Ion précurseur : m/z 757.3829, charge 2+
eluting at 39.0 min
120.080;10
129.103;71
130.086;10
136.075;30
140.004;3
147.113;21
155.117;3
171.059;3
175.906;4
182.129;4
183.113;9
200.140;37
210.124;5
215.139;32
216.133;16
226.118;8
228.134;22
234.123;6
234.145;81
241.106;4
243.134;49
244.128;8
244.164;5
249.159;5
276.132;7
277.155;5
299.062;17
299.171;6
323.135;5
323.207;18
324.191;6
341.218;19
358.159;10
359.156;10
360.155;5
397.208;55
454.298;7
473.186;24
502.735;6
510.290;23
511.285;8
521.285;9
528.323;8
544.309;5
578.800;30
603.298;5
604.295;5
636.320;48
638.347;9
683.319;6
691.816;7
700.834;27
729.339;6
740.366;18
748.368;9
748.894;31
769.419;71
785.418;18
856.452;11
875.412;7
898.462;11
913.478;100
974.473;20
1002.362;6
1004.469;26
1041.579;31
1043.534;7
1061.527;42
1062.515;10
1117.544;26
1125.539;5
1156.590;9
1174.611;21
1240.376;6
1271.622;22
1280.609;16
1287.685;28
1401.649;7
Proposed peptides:
1. LEDDKGAFQLYSK, probability 99%
Modified residues: none
Monoisotopic mass: 1512.7460 Da
Precursor error: +3.4 ppm
Cleavages seen: 12 of 12
Taxon: Homo sapiens
Annotation:
y1: 147.11
y2: 234.15
y3: 397.21
y4: 510.29
y5: 638.35
y6: 785.42
y7: 856.45
y8: 913.48
y9: 1041.58
y9^2: 521.29
y10: 1156.59
y10^2: 578.80
y11: 1271.62
y11^2: 636.32
y12^2: 700.83
b2: 243.13
b3: 358.16
b4: 473.19
b7: 729.34
b9: 1004.47
b9^2: 502.74
b10: 1117.54
b11: 1280.61
y1-18: 129.10
y1-17: 130.09
y2-18: 216.13
a2: 215.14
prec-18^2: 748.37
int DK: 244.13
int LY-28: 249.16
int FQ: 276.13
int LY: 277.16
int DDK: 359.16
imm. F: 120.08
imm. Y: 136.08

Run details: Sample source (organism): Homo sapiens. Fragmentation technique: HCD.